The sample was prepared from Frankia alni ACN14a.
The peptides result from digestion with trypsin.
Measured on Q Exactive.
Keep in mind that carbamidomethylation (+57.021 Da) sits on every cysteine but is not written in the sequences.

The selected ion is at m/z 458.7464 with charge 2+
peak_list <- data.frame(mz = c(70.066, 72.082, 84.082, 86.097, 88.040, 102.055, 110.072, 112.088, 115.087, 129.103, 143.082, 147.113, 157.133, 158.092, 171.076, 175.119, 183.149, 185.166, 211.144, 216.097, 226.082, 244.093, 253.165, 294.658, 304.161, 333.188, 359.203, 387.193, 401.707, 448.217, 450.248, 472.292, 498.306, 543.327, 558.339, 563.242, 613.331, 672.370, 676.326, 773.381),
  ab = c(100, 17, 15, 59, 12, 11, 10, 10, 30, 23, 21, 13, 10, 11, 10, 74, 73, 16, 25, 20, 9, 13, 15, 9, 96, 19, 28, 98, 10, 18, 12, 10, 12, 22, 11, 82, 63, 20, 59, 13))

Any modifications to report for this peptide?
No, none to report.

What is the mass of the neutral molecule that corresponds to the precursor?
First m/z − 1.00728, then × 2: 915.478 Da.

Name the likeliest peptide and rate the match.
LRLDDER, 90%

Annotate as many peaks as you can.
304.161 is y2 | 175.119 is y1 | 613.331 is b5 | 86.097 is imm(L/I) | 253.165 is b2-NH3 | 498.306 is b4 | 88.040 is imm(D) | 102.055 is imm(E) | 158.092 is y1-NH3 | 112.088 is imm(R-NH3)
Likely also present: AAPLDDASR, 2+, precursor 458.23. Ions: 143.082 is b2 | 333.188 is y3 | 448.217 is y4 | 563.242 is y5 | 676.326 is y6 | 773.381 is y7